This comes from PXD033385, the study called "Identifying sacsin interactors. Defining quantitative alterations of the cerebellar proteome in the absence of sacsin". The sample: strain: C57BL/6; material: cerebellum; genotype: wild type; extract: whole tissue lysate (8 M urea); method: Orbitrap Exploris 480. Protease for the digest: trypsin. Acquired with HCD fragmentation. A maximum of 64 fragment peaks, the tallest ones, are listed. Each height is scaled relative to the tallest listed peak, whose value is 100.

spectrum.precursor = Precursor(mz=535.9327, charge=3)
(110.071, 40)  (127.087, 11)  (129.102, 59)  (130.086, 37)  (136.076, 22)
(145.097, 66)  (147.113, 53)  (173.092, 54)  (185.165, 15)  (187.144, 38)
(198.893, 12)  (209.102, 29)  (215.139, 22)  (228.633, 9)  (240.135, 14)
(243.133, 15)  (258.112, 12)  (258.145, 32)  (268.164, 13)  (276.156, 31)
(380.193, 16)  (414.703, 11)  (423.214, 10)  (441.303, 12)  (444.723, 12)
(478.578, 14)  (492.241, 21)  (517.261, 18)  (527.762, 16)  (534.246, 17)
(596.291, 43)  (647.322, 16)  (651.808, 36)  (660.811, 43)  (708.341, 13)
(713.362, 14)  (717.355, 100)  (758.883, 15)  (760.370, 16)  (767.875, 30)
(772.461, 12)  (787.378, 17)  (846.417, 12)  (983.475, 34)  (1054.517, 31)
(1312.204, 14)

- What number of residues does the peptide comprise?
  14 residues long.

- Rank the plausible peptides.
  ATLEHAHQALEEEK
Confidence in the match: 99%
Next best: none found

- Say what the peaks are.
  717.355	y12++
145.097	a2
129.102	y1-H2O
173.092	b2
147.113	y1
596.291	y10++
660.811	y11++
110.071	immonium H
187.144	internal TL-CO
130.086	y1-NH3
651.808	y11-H2O++
983.475	y8
258.145	y2-H2O
1054.517	y9
276.156	y2
767.875	y13++
209.102	internal HA
215.139	internal TL
492.241	y8++
534.246	y4
527.762	y9++
380.193	internal LEH
760.370	b7
647.322	y5
758.883	y13-H2O++
243.133	internal LE
268.164	b3-H2O
708.341	y12-H2O++
846.417	y7
444.723	b8++
414.703	y7-H2O++